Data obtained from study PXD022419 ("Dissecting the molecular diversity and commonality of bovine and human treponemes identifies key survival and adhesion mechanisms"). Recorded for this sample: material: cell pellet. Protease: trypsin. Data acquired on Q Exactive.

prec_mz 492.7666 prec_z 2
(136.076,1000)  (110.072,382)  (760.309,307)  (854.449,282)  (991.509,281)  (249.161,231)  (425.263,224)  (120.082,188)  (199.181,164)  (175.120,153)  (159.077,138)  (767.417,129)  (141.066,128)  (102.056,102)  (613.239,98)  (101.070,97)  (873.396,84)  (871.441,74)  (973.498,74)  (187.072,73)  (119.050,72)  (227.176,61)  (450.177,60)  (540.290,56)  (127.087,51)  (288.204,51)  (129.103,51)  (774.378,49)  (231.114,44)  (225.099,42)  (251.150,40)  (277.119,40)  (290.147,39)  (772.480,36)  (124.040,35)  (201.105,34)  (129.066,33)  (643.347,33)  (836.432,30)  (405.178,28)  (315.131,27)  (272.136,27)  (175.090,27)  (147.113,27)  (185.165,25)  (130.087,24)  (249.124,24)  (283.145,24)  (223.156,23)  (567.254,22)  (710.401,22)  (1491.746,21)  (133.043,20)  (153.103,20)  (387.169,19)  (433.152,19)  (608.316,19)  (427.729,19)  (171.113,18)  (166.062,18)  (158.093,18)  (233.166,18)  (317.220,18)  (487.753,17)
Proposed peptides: {"LPMYYGLK": 0.98}
Modifications: none
Elemental formula: C48H73N9O11S
Share of listed intensity explained: 22%
Bond coverage: 4 of 7
Protein match: dTDP-4-amino-4,6-dideoxygalactose transaminase (rffA, A0AAE6ITN6)
Observed mass: 983.519 Da
Fragment assignments:
(136.076,1000) [immonium Y]  (110.072,382) [none]  (760.309,307) [none]  (854.449,282) [none]  (991.509,281) [none]  (249.161,231) [none]  (425.263,224) [none]  (120.082,188) [none]  (199.181,164) [none]  (175.120,153) [none]  (159.077,138) [none]  (767.417,129) [none]  (141.066,128) [none]  (102.056,102) [none]  (613.239,98) [none]  (101.070,97) [none]  (873.396,84) [none]  (871.441,74) [y7+]  (973.498,74) [none]  (187.072,73) [none]  (119.050,72) [none]  (227.176,61) [none]  (450.177,60) [none]  (540.290,56) [none]  (127.087,51) [none]  (288.204,51) [none]  (129.103,51) [y1-H2O+]  (774.378,49) [none]  (231.114,44) [none]  (225.099,42) [none]  (251.150,40) [none]  (277.119,40) [none]  (290.147,39) [none]  (772.480,36) [none]  (124.040,35) [none]  (201.105,34) [none]  (129.066,33) [none]  (643.347,33) [y5+]  (836.432,30) [none]  (405.178,28) [none]  (315.131,27) [none]  (272.136,27) [none]  (175.090,27) [none]  (147.113,27) [y1+]  (185.165,25) [none]  (130.087,24) [y1-NH3+]  (249.124,24) [none]  (283.145,24) [none]  (223.156,23) [none]  (567.254,22) [none]  (710.401,22) [none]  (1491.746,21) [none]  (133.043,20) [none]  (153.103,20) [none]  (387.169,19) [none]  (433.152,19) [none]  (608.316,19) [none]  (427.729,19) [none]  (171.113,18) [none]  (166.062,18) [none]  (158.093,18) [none]  (233.166,18) [none]  (317.220,18) [y3+]  (487.753,17) [none]
Likely also present: YLGEQFEIHSGGIDHIR (4+), giving y1+ 175.120, y2+ 288.204, y3+ 425.263, y4+ 540.290, y6+ 710.401, y7+ 767.417, y8+ 854.449, y9+ 991.509